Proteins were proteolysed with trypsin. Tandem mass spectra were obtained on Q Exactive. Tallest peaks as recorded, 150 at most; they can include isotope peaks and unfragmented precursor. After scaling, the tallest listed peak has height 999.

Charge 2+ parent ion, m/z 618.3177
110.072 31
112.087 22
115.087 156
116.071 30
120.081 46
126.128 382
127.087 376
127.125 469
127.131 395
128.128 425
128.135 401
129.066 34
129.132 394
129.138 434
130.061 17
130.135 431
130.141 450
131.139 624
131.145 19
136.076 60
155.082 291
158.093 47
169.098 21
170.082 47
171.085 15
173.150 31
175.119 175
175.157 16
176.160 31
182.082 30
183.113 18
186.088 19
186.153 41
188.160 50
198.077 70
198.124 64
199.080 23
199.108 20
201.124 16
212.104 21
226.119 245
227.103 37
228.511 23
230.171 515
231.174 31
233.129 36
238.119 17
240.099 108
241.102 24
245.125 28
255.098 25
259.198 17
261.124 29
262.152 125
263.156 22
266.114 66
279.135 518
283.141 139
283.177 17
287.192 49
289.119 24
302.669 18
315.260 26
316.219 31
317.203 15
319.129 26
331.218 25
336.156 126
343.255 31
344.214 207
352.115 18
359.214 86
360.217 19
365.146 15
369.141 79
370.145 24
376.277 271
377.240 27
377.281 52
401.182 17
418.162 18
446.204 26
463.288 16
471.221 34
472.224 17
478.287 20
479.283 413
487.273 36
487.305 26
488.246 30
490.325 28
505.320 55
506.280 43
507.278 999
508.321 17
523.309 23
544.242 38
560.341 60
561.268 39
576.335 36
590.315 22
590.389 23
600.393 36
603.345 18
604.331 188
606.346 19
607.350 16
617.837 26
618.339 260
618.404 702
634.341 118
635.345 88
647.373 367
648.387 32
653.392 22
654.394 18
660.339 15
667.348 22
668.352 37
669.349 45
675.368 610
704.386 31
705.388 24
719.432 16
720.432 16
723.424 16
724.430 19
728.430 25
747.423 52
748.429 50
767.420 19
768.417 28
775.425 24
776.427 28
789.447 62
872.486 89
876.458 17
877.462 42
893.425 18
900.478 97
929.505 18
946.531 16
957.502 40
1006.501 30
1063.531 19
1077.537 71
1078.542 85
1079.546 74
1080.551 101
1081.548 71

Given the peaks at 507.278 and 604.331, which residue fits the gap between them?
Observed difference: 97.053. Matching residue: proline (P). Residue mass: 97.053.

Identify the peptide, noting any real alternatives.
[+229.1629]-GGYPAPQGPY (very high, 99%)

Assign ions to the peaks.
507.278 -> b3; 131.139 -> reporter; 675.368 -> b5; 279.135 -> y2; 230.171 -> intact tag; 127.125 -> reporter; 130.141 -> reporter; 129.138 -> reporter; 130.135 -> reporter; 128.128 -> reporter; 479.283 -> a3; 128.135 -> reporter; 127.131 -> reporter; 129.132 -> reporter; 126.128 -> reporter; 647.373 -> a5; 344.214 -> b2; 604.331 -> b4; 283.141 -> PQG internal; 336.156 -> y3; 900.478 -> b7; 872.486 -> a7; 136.076 -> imm(Y); 287.192 -> b1; 957.502 -> b8; 561.268 -> y5; 544.242 -> y5-NH3; 576.335 -> a4; 316.219 -> a2; 231.174 -> intact tag 13C; 182.082 -> y1; 261.124 -> y2-H2O; 446.204 -> y4-H2O; 131.145 -> reporter; 929.505 -> a8; 259.198 -> a1